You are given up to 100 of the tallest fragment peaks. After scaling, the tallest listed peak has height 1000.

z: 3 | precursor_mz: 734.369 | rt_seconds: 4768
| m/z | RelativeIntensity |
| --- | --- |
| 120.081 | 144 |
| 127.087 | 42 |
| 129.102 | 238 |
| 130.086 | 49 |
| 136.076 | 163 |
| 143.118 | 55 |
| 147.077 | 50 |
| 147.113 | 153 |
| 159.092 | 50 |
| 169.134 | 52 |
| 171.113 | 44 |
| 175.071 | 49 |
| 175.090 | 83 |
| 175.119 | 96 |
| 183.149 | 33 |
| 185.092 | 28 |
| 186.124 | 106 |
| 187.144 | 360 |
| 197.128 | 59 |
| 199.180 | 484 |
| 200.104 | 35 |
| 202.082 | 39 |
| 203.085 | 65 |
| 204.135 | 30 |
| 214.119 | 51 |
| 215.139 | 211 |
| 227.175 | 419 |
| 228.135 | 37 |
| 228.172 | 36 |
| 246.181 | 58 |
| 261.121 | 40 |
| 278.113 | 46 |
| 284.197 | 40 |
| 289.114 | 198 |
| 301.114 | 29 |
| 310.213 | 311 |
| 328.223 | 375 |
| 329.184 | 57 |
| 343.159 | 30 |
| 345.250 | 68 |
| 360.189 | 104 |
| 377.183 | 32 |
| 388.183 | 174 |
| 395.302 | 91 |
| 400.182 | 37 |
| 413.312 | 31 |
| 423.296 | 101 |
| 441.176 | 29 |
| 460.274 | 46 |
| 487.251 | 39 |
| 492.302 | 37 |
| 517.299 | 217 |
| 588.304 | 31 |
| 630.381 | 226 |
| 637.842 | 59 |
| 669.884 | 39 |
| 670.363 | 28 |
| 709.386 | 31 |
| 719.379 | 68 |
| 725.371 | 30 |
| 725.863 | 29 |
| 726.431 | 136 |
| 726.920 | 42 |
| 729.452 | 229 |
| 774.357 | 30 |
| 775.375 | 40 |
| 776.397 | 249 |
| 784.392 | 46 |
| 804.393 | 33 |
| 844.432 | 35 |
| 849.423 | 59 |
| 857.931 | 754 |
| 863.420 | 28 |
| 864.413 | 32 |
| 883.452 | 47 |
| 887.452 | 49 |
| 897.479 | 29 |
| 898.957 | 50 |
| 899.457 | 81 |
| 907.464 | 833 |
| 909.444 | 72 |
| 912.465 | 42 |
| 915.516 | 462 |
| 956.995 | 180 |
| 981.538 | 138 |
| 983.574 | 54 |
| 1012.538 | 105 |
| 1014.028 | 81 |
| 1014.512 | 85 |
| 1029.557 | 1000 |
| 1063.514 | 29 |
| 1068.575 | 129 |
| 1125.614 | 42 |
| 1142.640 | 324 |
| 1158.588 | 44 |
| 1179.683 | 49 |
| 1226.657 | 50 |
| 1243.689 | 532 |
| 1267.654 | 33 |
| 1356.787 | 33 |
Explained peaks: {"136.076": "immonium Y", "147.077": "a(2)", "175.071": "b(2)", "175.119": "y(1)", "261.121": "a(3)", "289.114": "b(3)", "360.189": "a(4)", "377.183": "internal VYN", "388.183": "b(4)", "441.176": "internal YNY", "487.251": "b(5)", "637.842": "y(11)++", "719.379": "y(12)++", "776.397": "y(13)++", "844.432": "y(7)-NH3", "849.423": "y(14)-NH3++", "857.931": "y(14)++", "898.957": "y(15)-NH3++", "899.457": "y(15)-NH3++ isotope", "907.464": "y(15)++", "956.995": "y(16)++", "1014.028": "y(17)++", "1158.588": "y(10)-NH3"}
Match: SSNVVYNYVNSISNSLRER (0.99)
Mods: none
Calculated monoisotopic mass: 2200.0873 Da
Intensity explained: 28%
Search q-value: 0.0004
From protein: Fibrinogen beta chain (fgb, A0A8C4DSN1)
Protein positions: 143-161
Measured neutral mass: 2200.085 Da
Order taken from the database: V9-E18

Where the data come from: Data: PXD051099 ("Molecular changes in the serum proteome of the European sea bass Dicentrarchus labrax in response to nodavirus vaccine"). Sample: Dicentrarchus labrax. The sample: material: blood serum. The digestion used trypsin. Instrument | Orbitrap Exploris 480.